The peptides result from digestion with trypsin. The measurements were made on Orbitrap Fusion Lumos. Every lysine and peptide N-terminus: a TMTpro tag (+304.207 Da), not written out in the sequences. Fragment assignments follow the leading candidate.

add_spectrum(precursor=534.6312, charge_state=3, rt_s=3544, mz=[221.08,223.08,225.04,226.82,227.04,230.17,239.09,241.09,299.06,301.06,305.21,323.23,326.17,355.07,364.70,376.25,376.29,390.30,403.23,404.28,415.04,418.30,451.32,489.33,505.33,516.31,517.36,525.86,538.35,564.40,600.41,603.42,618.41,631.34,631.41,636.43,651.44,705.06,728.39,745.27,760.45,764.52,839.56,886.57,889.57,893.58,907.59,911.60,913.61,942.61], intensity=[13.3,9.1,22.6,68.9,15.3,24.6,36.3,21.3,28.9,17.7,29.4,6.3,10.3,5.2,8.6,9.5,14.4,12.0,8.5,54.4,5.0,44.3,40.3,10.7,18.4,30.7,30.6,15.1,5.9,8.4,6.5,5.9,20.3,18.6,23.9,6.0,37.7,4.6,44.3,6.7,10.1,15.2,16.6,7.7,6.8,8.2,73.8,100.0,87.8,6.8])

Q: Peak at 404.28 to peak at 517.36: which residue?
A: The residue mass of leucine or isoleucine (L/I) is 113.08, which matches the gap of 113.08.

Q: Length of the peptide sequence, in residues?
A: Residues: 11.

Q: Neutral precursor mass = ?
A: Take the m/z, subtract 1.00728, multiply what remains by 3, and you get 1600.872 Da.

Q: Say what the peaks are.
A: {"403.23": "y3", "516.31": "y4", "631.34": "y5", "728.39": "y6", "364.70": "y6^2+", "404.28": "b1", "517.36": "b2", "631.41": "b3", "760.45": "b4", "376.29": "a1", "603.42": "a3", "326.17": "internal PDL", "305.21": "whole tag"}

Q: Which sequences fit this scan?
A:
1. VLNENPDLVER | 99%